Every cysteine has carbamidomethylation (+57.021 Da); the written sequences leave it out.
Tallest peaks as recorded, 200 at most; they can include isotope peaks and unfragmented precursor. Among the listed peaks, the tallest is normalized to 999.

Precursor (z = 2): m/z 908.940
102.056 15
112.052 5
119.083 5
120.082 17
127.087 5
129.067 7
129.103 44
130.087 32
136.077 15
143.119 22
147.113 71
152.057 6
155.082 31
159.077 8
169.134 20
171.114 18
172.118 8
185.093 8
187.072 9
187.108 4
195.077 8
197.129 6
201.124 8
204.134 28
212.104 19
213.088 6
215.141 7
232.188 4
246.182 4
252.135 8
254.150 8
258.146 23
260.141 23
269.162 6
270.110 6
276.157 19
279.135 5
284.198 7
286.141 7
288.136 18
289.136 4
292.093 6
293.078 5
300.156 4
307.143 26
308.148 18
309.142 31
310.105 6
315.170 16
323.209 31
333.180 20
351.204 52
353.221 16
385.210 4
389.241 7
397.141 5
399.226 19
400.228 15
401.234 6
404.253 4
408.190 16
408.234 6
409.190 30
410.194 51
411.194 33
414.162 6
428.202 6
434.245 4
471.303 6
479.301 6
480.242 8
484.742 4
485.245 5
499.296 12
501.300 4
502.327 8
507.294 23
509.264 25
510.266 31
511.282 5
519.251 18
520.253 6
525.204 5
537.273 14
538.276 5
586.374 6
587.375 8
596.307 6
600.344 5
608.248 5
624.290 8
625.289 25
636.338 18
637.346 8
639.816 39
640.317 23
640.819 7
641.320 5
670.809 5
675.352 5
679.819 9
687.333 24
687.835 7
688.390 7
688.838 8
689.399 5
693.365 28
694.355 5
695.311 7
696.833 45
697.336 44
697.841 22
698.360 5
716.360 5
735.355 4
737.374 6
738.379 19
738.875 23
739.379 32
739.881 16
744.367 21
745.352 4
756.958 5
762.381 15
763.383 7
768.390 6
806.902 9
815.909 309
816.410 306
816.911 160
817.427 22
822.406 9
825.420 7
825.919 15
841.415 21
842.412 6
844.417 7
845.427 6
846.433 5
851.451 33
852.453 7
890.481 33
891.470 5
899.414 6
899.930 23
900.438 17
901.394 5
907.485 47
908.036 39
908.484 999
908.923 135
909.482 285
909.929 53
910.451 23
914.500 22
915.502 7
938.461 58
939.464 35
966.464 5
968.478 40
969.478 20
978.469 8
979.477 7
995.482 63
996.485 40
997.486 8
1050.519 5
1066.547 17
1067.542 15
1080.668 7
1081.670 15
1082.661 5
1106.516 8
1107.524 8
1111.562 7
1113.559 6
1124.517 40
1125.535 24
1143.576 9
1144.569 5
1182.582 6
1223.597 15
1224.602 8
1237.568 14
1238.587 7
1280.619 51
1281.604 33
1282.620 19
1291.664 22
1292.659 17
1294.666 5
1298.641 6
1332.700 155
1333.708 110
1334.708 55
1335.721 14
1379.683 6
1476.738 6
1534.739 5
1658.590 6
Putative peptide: GEPGPVGVQ[Deamidated]GPPGPAGEEGK, very high
Modifications: deamidation on Q9
Elemental formula: C78H121N21O29
Share of listed intensity explained: 34%
Backbone bonds with an ion: 15 of 19
Protein: Collagen alpha-1(I) chain (COL1A1, P02452)
Protein positions: 449-468
Species: Homo sapiens
Precursor neutral mass: 1815.865 Da
Order not fixed by the main ion series: G1-E2, P3-G4, P14-A15, G16-E17
Matched peaks:
102.056: immonium E
129.103: y1-H2O
130.087: y1-NH3
147.113: y1
159.077: a2
187.072: b2
187.108: y2-NH3
204.134: y2
252.135: int(PGP)
254.150: int(GPV)
286.141: int(GVQ[Deamidated])
315.170: y3-H2O
333.180: y3
351.204: int(PGPV)
353.221: int(PVGV)
385.210: int(VGVQ[Deamidated])
507.294: int(PGPVGV)
519.251: y5
520.253: y5 M+1
537.273: b6
538.276: b6 M+1
675.352: b8-H2O
687.333: y7
693.365: b8
738.875: y16²⁺
739.379: y16²⁺ M+1
739.881: y16²⁺ M+2
744.367: y8
806.902: y18-H2O²⁺
815.909: y18²⁺
816.410: y18²⁺ M+1
816.911: y18²⁺ M+2
822.406: b9
841.415: y9
842.412: y9 M+1
899.930: parent-H2O²⁺
900.438: parent-H2O²⁺ M+1
938.461: y10
939.464: y10 M+1
978.469: y11-NH3
979.477: y11-NH3 M+1
995.482: y11
996.485: y11 M+1
997.486: y11 M+2
1106.516: y12-H2O
1107.524: y12-H2O M+1
1124.517: y12
1223.597: y13
1224.602: y13 M+1
1280.619: y14
1281.604: b15-NH3
1298.641: b15
1379.683: y15
1476.738: y16

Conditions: The sample comes from Homo sapiens. Conditions of this sample: material: cells; extract: HLA class I bound peptides (immunoprecipitation); fraction: SCX fraction 1. MS/MS fragmentation: HCD.